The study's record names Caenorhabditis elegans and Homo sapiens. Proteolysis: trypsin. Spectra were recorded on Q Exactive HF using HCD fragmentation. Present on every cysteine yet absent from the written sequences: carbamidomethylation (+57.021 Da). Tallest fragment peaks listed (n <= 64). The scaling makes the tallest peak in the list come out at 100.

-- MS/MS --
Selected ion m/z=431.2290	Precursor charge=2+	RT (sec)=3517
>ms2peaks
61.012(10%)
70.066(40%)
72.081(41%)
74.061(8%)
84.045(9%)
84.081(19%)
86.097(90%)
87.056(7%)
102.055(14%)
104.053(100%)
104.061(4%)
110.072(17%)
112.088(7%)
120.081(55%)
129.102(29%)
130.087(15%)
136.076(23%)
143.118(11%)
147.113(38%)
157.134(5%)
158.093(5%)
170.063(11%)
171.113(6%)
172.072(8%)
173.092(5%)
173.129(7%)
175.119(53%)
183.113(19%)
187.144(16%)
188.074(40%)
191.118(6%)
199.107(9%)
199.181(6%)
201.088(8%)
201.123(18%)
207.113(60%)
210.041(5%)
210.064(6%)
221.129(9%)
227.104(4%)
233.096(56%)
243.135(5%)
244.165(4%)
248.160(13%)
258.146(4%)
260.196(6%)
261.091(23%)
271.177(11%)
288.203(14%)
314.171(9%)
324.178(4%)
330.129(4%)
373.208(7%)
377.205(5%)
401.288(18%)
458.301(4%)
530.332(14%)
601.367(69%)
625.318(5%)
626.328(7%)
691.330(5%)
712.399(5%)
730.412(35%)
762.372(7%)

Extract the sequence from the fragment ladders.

Converting the precursor at m/z 431.2290 (2+) to neutral mass gives 860.443 Da.

The y ions, taken from the C-terminus, build up from water plus a proton (19.018):
y1 175.119: +156.101 = R
y2 288.203: +113.084 = L/I
y3 401.288: +113.085 = L/I
y4 530.332: +129.044 = E
y5 601.367: +71.035 = A
y6 730.412: +129.045 = E
Step from the final y ion to the whole peptide (MH+): 131.04 = M

The peptide assignment is MEAELIR, for which the calculated mass is 860.443 Da. The steps do not tell L from I, so the letters chosen there are not shown by the ladders.

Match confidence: near certain
Fragment matches:
y(1) +R: 175.119
y(2) +I: 288.203
y(3) +L: 401.288
y(4) +E: 530.332
y(5) +A: 601.367
y(6) +E: 730.412
b(2) +ME: 261.091
y(1)-17: 158.093
y(2)-17: 271.177
y(6)-18: 712.399
a(2): 233.096
internal-EA-28: 173.092
internal-EA: 201.088
internal-EL: 243.135
internal-AEL: 314.171
internal-EAE: 330.129
immonium E-18: 84.045
immonium L/I: 86.097
immonium E: 102.055
immonium M: 104.053
immonium R-17: 112.088